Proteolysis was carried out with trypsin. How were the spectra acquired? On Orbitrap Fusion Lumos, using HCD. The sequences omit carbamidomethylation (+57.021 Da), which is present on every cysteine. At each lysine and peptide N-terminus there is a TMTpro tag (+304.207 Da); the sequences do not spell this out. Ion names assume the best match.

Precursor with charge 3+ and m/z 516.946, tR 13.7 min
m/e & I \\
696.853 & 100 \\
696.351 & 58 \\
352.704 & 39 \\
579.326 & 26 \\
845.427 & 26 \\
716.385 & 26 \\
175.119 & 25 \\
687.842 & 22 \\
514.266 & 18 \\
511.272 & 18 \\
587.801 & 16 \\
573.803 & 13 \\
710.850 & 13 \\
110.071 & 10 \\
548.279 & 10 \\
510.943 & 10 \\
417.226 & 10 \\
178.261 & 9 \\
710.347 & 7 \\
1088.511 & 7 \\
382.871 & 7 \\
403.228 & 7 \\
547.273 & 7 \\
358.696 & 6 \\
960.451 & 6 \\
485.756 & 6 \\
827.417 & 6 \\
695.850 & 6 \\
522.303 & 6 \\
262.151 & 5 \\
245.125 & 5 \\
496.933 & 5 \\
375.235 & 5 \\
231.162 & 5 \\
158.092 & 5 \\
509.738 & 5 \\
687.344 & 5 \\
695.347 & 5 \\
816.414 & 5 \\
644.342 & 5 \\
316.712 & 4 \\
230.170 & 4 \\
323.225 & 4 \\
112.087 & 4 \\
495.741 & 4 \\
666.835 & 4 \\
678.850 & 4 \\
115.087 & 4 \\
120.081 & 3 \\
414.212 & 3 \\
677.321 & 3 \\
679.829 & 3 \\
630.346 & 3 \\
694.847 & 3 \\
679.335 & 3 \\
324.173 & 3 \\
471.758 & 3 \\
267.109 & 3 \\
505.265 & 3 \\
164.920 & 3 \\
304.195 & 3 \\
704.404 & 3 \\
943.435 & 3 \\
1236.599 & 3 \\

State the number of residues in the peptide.
Peptide length = 10 residues.

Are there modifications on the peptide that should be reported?
None to report.

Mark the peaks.
y1 175.12; y2 262.15; y3 375.24; y4 522.30; y5 579.33; y6 716.39; y6^2+ 358.70; y7 845.43; y8 960.45; y9 1088.51; b1^2+ 231.16; b3 704.40; b3^2+ 352.70; b4^2+ 417.23; b5^2+ 485.76; b6^2+ 514.27; b7^2+ 587.80; b8^2+ 644.34; y1-NH3 158.09; y2-NH3 245.13; y7-H2O 827.42; y7-H2O^2+ 414.21; y8-NH3 943.44; b4-NH3 816.41; b6-H2O^2+ 505.27; b9-H2O^2+ 678.85; precursor-H2O^3+ 510.94; precursor-NH3^3+ 511.27; EH internal 267.11; H immonium 110.07; R-NH3 immonium 112.09; F immonium 120.08

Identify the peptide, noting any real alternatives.
RQDEHGFISR [0.99]

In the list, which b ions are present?
b1, b3, b4, b5, b6, b7 and b8.

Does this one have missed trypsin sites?
1; cleavage was missed after R1.

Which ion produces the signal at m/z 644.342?
The ion observed at m/z 644.342 is b8^2+. It represents the first 8 residues (RQDEHGFI), charge 2+.